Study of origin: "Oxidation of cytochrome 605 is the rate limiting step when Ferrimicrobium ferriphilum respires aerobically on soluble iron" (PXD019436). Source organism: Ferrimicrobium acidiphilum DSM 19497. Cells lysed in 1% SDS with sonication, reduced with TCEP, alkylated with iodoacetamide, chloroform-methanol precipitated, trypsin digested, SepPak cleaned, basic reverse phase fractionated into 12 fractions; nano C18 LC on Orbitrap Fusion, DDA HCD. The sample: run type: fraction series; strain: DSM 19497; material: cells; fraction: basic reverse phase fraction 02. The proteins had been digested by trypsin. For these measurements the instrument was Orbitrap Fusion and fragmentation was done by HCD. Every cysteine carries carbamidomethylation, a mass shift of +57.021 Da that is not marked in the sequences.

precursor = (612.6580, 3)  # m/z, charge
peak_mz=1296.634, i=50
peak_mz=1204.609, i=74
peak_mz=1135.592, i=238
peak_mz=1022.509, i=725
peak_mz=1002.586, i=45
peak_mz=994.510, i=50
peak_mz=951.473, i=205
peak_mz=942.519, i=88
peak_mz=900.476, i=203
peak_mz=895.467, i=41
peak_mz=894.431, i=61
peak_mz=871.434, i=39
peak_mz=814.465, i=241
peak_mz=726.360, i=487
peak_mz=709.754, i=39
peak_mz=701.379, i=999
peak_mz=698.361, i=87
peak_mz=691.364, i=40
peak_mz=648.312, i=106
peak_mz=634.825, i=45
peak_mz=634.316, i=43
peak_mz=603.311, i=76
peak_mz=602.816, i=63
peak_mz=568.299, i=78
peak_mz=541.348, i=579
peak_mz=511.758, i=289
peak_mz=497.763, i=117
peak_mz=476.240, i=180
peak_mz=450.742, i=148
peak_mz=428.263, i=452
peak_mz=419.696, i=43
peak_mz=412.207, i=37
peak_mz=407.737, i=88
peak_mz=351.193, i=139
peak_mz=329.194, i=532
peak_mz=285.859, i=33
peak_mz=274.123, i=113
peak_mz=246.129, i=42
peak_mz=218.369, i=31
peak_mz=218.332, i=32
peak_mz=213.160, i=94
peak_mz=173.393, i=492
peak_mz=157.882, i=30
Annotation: 329.194 (y3), 428.263 (y4), 541.348 (y5), 701.379 (y6), 351.193 (y6++), 814.465 (y7), 407.737 (y7++), 942.519 (y9), 726.360 (b7), 412.207 (b8++), 951.473 (b10), 476.240 (b10++), 1022.509 (b11), 511.758 (b11++), 1135.592 (b12), 568.299 (b12++), 648.312 (b13++), 698.361 (a7), 994.510 (a11), 213.160 (int LV), 246.129 (int LC-CO), 274.123 (int LC)
Sequence: AFEHAGLPAGALCLVPGR
Confidence: 99%
Next best: none close
Elemental formula: C82H130N24O22S | Calculated mass: 1834.9512 Da | Error: +0.5 ppm | Cleavages seen: 9 of 17 | Protein match: L-glutamate gamma-semialdehyde dehydrogenase (rocA2, A0A0D8FUP3) | Protein's organism: Ferrimicrobium acidiphilum